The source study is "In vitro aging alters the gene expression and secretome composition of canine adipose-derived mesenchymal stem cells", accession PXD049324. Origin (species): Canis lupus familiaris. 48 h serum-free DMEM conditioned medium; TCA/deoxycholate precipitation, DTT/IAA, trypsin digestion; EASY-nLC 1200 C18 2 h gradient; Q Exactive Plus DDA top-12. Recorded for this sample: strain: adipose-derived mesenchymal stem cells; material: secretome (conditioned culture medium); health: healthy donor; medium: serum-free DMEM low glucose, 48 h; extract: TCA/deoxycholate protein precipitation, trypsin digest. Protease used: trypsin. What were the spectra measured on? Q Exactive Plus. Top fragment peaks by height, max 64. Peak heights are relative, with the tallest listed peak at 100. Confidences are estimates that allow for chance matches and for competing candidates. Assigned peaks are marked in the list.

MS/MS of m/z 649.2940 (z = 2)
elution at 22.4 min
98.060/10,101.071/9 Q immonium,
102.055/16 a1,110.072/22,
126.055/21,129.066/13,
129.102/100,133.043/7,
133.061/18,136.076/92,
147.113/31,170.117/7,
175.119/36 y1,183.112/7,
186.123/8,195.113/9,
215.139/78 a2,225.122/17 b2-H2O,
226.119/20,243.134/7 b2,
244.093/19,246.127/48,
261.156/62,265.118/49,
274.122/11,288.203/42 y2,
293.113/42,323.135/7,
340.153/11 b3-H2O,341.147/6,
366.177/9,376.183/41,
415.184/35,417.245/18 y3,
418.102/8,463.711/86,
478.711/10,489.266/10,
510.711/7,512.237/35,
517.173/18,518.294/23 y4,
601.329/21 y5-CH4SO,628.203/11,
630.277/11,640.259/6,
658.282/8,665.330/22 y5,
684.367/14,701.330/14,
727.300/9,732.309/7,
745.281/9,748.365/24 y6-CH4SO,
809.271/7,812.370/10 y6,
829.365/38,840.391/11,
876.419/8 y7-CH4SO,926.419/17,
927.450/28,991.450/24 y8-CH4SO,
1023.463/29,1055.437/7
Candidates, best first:
#1 EIDQM(+15.99)M(+15.99)TELR: 99%
Mods: oxidation on M5 and oxidation on M6 | Molecular formula: C51H88N14O21S2 | Precursor error: +3.4 ppm | Matched intensity: 25% | Neutral mass: 1296.573 Da | Order taken from the database: E1-I2, D3-Q4